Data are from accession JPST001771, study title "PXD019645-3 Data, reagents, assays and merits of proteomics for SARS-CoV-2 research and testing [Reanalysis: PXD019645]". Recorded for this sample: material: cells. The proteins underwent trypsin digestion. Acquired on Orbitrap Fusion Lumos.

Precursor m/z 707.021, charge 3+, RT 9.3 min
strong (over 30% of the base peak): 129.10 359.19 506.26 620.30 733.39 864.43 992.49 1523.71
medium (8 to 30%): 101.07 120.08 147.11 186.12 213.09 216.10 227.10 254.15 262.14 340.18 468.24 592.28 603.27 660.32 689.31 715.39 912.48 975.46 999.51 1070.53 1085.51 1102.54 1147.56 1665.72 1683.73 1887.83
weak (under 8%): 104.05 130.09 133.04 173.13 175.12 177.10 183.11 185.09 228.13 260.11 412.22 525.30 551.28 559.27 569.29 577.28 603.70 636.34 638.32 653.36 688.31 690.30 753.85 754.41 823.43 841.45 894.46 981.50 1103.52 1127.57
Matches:
1) GKPELQTSASQQMLNFPDK - 99%
Formula: C91H147N25O31S
Matched intensity: 74%
Cleavages seen: 16 of 18
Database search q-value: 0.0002
Neutral mass: 2118.041 Da
Order not fixed by the main ion series: G1-K2, P3-E4
Annotated peaks: 147.11 (y1 +K) | 262.14 (y2 +D) | 359.19 (y3 +P) | 506.26 (y4 +F) | 620.30 (y5 +N) | 733.39 (y6 +L) | 864.43 (y7 +M) | 992.49 (y8 +Q) | 186.12 (b2 +GK) | 412.22 (b4 +PE) | 525.30 (b5 +L) | 653.36 (b6 +Q) | 754.41 (b7 +T) | 841.45 (b8 +S) | 912.48 (b9 +A) | 999.51 (b10 +S) | 1127.57 (b11 +Q) | 129.10 (y1-H2O) | 130.09 (y1-NH3) | 603.27 (y5-NH3) | 975.46 (y8-NH3) | 1102.54 (y9-H2O) | 1103.52 (y9-NH3) | 254.15 (b5-H2O++) | 636.34 (b6-NH3) | 823.43 (b8-H2O) | 894.46 (b9-H2O) | 981.50 (b10-H2O) | 185.09 (int. PD-CO) | 213.09 (int. PD) | 216.10 (int. SQ) | 227.10 (int. PE) | 228.13 (int. LN) | 260.11 (int. QM) | 340.18 (int. PEL) | 468.24 (int. PELQ) | 569.29 (int. PELQT) | 101.07 (imm Q) | 104.05 (imm M) | 120.08 (imm F)